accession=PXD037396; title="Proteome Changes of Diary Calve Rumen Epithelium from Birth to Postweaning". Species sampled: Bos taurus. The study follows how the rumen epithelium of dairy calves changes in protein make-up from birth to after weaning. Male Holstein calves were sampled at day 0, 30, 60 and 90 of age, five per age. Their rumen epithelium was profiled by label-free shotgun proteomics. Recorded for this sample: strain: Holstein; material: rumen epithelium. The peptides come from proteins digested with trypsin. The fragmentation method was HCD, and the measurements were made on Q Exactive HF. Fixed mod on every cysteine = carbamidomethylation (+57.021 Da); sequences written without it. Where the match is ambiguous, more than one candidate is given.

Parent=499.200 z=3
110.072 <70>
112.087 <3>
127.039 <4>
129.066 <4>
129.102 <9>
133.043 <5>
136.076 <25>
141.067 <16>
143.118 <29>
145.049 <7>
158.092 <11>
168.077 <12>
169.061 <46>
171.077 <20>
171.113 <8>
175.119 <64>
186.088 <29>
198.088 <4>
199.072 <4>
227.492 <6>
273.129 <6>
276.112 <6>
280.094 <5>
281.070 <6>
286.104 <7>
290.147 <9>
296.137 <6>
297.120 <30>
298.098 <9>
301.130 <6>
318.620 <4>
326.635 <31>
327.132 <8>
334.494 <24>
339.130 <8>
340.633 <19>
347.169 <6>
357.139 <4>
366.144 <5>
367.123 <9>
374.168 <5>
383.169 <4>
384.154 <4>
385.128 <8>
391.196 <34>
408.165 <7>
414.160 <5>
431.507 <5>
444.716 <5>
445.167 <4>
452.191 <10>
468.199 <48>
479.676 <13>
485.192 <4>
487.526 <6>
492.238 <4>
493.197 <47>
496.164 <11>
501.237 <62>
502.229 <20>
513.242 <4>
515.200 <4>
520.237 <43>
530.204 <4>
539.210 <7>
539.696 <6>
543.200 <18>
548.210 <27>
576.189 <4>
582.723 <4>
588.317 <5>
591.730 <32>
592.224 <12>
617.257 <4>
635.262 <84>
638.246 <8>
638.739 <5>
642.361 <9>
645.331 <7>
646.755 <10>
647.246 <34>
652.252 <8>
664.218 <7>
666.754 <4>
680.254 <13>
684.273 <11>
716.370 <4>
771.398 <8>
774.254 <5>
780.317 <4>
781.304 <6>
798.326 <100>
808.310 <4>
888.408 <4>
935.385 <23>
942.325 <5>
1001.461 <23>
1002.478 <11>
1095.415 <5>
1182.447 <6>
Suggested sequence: QGQSCHYDETDR 99%
Molecular formula: C58H86N20O25S
Theoretical neutral mass: 1494.5794 Da
Bonds covered: 11 of 11
Source protein: Repetin (RPTN, A0A3Q1M4I0)
Taxon: Bos taurus
Fragment assignments:
- 175.119: y1
- 290.147: y2
- 391.196: y3
- 520.237: y4
- 635.262: y5
- 798.326: y6
- 935.385: y7
- 468.199: y7^2
- 1095.415: y8
- 548.210: y8^2
- 1182.447: y9
- 591.730: y9^2
- 684.273: y11^2
- 186.088: b2
- 374.168: y3-NH3
- 502.229: y4-H2O
- 617.257: y5-H2O
- 780.317: y6-H2O
- 781.304: y6-NH3
- 539.210: y8-H2O^2
- 539.696: y8-NH3^2
- 582.723: y9-H2O^2
- 646.755: y10-H2O^2
- 647.246: y10-NH3^2
- 168.077: b2-H2O
- 169.061: b2-NH3
- 296.137: b3-H2O
- 297.120: b3-NH3
- 383.169: b4-H2O
- 384.154: b4-NH3
- 543.200: b5-H2O
- 680.254: b6-H2O
- 340.633: b6-H2O^2
- 479.676: b8-H2O^2
- 158.092: a2
- 493.197: prec-H2O^3
- 298.098: internal CH
- 301.130: internal HY
- 385.128: internal SCH
- 576.189: internal CHYD
- 110.072: imm(H)
- 112.087: imm(R-NH3)
- 133.043: imm(C(cam))
- 136.076: imm(Y)